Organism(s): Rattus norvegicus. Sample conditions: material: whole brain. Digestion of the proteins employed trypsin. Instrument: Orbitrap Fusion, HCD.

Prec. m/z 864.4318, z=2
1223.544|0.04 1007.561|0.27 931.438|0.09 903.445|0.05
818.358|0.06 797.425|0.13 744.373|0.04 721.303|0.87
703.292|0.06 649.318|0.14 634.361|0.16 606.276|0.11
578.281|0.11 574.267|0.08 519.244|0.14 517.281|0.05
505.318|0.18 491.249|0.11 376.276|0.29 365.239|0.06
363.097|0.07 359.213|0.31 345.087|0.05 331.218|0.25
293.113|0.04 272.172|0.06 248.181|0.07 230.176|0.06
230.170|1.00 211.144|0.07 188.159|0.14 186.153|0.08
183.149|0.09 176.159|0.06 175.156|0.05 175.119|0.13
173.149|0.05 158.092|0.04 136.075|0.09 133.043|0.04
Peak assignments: 133.043 is imm C(cam) | 136.075 is imm Y | 183.149 is internal-PL-CO | 211.144 is internal-PL | 230.170 is cleaved tag | 293.113 is internal-YE | 331.218 is a1 | 345.087 is internal-C[+57.0215]SD-H2O | 359.213 is b1 | 363.097 is internal-C[+57.0215]SD | 376.276 is y1 | 491.249 is a2 | 505.318 is y2 | 519.244 is b2 | 578.281 is a3 | 606.276 is b3 | 634.361 is y3 | 703.292 is b4-H2O | 721.303 is b4 | 797.425 is y4 | 818.358 is b5 | 903.445 is a6 | 931.438 is b6 | 1007.561 is y6 | 1223.544 is b8
Shortlist: {"[+229.1629]-EC[+57.0215]SDPLYEEK[+229.1629]": "99%"}
Modified residues: a TMT 6/10/11-plex tag on the N-terminus, carbamidomethylation on C2 and a TMT 6/10/11-plex tag on K10
Formula: C69[13C]8H120N14[15N]2O26S
Precursor mass error: +0.1 ppm
Matched intensity: 81%
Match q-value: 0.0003
Protein: Thrombospondin type-1 domain-containing protein 7A (Thsd7a, F1MA97)
Position in protein: 802-811
Order not fixed by the main ion series: none